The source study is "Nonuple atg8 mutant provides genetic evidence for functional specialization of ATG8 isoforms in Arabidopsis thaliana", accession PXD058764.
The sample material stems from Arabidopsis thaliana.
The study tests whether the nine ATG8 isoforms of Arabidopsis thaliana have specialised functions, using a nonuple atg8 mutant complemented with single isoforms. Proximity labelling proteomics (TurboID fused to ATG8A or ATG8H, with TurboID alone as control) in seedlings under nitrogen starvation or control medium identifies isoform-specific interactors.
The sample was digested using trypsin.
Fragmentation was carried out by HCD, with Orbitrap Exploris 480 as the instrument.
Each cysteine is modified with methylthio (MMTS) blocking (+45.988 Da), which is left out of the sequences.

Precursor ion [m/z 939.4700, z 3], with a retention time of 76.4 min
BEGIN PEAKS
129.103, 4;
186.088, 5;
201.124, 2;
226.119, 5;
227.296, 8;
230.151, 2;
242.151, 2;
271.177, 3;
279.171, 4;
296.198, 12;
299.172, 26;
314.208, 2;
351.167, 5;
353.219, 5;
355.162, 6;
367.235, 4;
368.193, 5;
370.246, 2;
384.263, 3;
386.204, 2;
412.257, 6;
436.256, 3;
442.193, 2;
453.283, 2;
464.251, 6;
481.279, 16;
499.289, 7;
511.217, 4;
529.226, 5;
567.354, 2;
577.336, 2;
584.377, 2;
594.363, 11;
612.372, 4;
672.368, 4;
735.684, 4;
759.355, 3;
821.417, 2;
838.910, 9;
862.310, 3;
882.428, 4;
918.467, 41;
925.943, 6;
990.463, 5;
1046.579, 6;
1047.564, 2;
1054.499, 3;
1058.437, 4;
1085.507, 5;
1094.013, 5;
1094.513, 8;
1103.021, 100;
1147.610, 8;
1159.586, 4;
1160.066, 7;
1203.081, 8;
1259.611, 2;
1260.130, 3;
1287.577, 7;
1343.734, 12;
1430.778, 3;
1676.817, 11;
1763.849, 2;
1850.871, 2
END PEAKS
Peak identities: 186.088: internal GQ | 201.124: internal LS | 226.119: internal PQ | 230.151: internal TK | 242.151: internal QL | 271.177: a3 | 296.198: internal LSI-H2O | 299.172: b3 | 314.208: internal LSI | 355.162: internal PQE | 384.263: a4 | 386.204: internal GQLS | 412.257: b4 | 442.193: internal PQES | 481.279: b5-H2O | 499.289: b5 | 529.226: internal PQESS | 584.377: a6 | 594.363: b6-H2O | 612.372: b6 | 672.368: y14^2 | 821.417: y9 | 838.910: y17^2 | 882.428: y18^2 | 918.467: y10 | 925.943: y19^2 | 990.463: y20^2 | 1054.499: y21^2 | 1094.013: y22-H2O^2 | 1094.513: y22-NH3^2 | 1103.021: y22^2 | 1147.610: y12 | 1203.081: y24^2 | 1259.611: y25^2 | 1343.734: y14 | 1676.817: y17 | 1763.849: y18 | 1850.871: y19
Hits:
  LGQLSIPQESSPCSPVTKPGSSGASLSR (prob. 0.99)
Chemical formula: C117H198N34O42S2
Mass error: +1.3 ppm
Explained intensity: 77%
Cleavages seen: 13 of 27
Neutral mass: 2815.388 Da
Order taken from the database: L1-Q3, P12-S14, P15-V16, T17-K18, G20-R28